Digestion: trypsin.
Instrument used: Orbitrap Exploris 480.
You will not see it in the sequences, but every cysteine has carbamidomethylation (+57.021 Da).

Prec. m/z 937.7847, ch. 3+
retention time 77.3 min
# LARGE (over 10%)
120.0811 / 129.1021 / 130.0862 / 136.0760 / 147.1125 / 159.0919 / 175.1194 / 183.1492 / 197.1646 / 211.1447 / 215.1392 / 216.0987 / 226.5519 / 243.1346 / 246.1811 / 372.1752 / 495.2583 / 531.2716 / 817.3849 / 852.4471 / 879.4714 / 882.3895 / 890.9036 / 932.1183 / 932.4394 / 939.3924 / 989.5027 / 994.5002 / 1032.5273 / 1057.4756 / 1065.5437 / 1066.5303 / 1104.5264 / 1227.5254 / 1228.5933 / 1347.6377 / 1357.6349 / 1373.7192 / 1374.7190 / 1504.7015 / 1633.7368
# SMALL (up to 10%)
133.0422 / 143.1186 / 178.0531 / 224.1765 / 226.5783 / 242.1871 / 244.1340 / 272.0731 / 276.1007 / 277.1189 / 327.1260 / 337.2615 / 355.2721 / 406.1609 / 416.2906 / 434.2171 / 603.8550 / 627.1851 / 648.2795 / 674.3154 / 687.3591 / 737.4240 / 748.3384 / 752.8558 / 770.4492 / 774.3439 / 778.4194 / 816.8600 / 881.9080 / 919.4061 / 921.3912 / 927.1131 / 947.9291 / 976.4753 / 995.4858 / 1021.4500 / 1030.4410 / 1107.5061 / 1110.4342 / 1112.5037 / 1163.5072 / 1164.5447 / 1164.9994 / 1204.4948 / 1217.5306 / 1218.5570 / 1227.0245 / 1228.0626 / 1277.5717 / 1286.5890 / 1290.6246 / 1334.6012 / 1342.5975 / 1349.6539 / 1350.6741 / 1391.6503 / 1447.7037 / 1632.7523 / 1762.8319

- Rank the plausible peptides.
  KLLENTAFDFNGNGWDHDTGYGLVK
Reliability: very strong, 99%

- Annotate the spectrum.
  F immonium = 120.0811; y1-H2O = 129.1021; y1-NH3 = 130.0862; Y immonium = 136.0760; y1 = 147.1125; W immonium = 159.0919; b2-H2O = 224.1765; b2 = 242.1871; y2 = 246.1811; b3-H2O = 337.2615; b3 = 355.2721; y4 = 416.2906; y9++ = 495.2583; y12++ = 674.3154; y7 = 737.4240; b14-NH3++ = 752.8558; b7 = 770.4492; y15++ = 816.8600; y8 = 852.4471; y16-NH3++ = 881.9080; parent-NH3+++ = 932.1183; y17-NH3++ = 939.3924; y17++ = 947.9291; y9 = 989.5027; y18++ = 1021.4500; b9 = 1032.5273; y10 = 1104.5264; y20++ = 1107.5061; b22++ = 1227.0245; b22++ iso1 = 1227.5254; y11 = 1290.6246; y12 = 1347.6377; b12 = 1350.6741; b13-NH3 = 1447.7037; b14-NH3 = 1504.7015; y15 = 1632.7523

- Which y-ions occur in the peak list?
  y1, y2, y4, y7, y8, y9, y10, y11, y12, y15, y17, y18 and y20.

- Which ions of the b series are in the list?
  b2, b3, b7, b9, b12 and b22.